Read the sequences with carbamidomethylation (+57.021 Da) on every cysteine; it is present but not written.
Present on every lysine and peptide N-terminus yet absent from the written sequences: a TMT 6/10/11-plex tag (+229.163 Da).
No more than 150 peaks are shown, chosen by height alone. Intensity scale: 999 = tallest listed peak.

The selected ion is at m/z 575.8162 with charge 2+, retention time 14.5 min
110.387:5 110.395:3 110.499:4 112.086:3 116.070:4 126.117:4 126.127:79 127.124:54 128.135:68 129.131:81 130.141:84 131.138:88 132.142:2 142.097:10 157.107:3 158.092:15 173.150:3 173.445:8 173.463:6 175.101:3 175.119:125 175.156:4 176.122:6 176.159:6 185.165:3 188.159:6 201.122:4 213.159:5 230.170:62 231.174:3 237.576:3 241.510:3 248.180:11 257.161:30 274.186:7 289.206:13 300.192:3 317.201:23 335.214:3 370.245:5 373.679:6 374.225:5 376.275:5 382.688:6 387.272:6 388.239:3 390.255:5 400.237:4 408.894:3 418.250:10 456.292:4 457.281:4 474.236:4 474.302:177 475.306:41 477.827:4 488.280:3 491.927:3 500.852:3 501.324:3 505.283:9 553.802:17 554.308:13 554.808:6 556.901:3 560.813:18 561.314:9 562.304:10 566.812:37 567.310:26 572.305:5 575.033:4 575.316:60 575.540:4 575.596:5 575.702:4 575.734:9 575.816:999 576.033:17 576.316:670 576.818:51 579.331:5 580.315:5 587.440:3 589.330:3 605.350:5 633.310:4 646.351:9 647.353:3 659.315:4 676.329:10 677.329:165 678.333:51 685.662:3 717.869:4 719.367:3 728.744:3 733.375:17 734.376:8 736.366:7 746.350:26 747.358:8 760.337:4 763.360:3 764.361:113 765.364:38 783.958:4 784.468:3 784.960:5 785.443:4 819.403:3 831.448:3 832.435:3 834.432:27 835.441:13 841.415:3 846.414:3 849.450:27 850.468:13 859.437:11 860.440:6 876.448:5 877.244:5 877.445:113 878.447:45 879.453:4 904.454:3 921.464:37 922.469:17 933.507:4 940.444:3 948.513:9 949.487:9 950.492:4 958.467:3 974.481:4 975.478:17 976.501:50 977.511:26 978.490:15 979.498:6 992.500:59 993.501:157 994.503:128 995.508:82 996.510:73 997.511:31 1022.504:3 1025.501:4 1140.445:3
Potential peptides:
#1 STSGDSLVR	near certain
PTMs: only the fixed ones | Chemical formula: C44[13C]4H84N13[15N]O18 | Calculated monoisotopic mass: 1149.6193 Da | Precursor error: -1.2 ppm | Neutral mass: 1149.618 Da
Marked peaks:
R-NH3 immonium 112.086
reporter ion 126.117
reporter ion 126.127
reporter ion 127.124
reporter ion 128.135
reporter ion 129.131
reporter ion 130.141
reporter ion 131.138
reporter ion isotope 132.142
y1-H2O 157.107
y1-NH3 158.092
y1 175.119
y1 isotope 176.122
internal LV-CO 185.165
internal SL 201.122
internal LV 213.159
cleaved tag 230.170
cleaved tag isotope 231.174
y2-NH3 257.161
y2 274.186
a1 289.206
internal SLV 300.192
b1 317.201
y3-NH3 370.245
y3 387.272
a2 390.255
b2-H2O 400.237
b2 418.250
y4-H2O 456.292
y4-NH3 457.281
y4 474.302
y4 isotope 475.306
b3 505.283
b4 562.304
prec-H2O++ 566.812
prec-H2O++ isotope 567.310
y5-NH3 572.305
prec++ 575.816
prec++ isotope 576.316
prec++ 2nd isotope 576.818
y5 589.330
y6 646.351
y6 isotope 647.353
b5-H2O 659.315
b5 677.329
b5 isotope 678.333
y7 733.375
y7 isotope 734.376
a6 736.366
b6-H2O 746.350
b6-H2O isotope 747.358
b6 764.361
b6 isotope 765.364
y8 834.432
y8 isotope 835.441
a7 849.450
b7-H2O 859.437
b7-H2O isotope 860.440
b7 877.445
b7 isotope 878.447
b7 2nd isotope 879.453
a8 948.513
b8 976.501
b8 isotope 977.511

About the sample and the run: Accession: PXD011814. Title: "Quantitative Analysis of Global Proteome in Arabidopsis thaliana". Source organism: Arabidopsis thaliana. Liquid nitrogen grinding, urea lysis, TCA precipitation, trypsin digestion, TMT 6-plex labelling, high pH RP-HPLC into 18 fractions, nanoLC-MS/MS on Q Exactive with EASY-nLC 1000. Conditions of this sample: material: seedling. The protease here was trypsin. Setup: Q Exactive, HCD.